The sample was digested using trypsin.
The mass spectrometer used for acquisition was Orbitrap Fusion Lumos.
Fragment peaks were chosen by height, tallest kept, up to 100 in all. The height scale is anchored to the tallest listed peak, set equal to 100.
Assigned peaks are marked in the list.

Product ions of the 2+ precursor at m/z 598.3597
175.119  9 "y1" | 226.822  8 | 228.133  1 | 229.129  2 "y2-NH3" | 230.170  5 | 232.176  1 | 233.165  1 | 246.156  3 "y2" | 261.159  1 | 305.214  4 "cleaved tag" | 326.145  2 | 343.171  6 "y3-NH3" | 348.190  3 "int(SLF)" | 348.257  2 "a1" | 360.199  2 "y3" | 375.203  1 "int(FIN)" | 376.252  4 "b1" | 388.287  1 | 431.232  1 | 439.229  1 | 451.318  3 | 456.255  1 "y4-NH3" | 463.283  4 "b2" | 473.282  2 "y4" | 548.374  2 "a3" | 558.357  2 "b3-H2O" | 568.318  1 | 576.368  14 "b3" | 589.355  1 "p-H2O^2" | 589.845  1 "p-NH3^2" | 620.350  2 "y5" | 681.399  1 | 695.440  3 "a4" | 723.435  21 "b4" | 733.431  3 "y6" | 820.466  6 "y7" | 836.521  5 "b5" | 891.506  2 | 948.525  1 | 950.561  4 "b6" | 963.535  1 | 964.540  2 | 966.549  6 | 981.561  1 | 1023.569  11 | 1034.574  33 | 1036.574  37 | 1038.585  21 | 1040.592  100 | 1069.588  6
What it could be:
* [+304.2071]-ASLFINAR (99%)
Modifications: a TMTpro tag on the N-terminus
Calculated mass: 1194.7045 Da
Error: +0.3 ppm
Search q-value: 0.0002